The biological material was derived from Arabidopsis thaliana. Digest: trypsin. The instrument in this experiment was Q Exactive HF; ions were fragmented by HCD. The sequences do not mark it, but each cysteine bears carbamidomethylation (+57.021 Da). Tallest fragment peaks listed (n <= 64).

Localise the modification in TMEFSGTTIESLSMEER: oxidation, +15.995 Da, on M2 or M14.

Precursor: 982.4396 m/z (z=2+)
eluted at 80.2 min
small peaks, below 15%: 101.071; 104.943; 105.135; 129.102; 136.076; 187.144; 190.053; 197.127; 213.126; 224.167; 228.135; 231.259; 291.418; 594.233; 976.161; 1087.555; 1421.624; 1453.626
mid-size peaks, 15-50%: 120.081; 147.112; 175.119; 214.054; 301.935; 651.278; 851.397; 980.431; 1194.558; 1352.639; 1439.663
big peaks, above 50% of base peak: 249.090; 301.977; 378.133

The evidence from b2 at 249.090, b3 at 378.133 and y8 at 980.431 fits M2 and not M14. So it is M2: TM(ox)EFSGTTIESLSMEER.

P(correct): 99%
Fragment ions:
175.119 y1 +R
651.278 y5
851.397 y7 +SL
980.431 y8 +E
1194.558 y10 +TI
1352.639 y12 +GT
1439.663 y13 +S
249.090 b2 +TM(ox)
378.133 b3 +E
120.081 Imm-F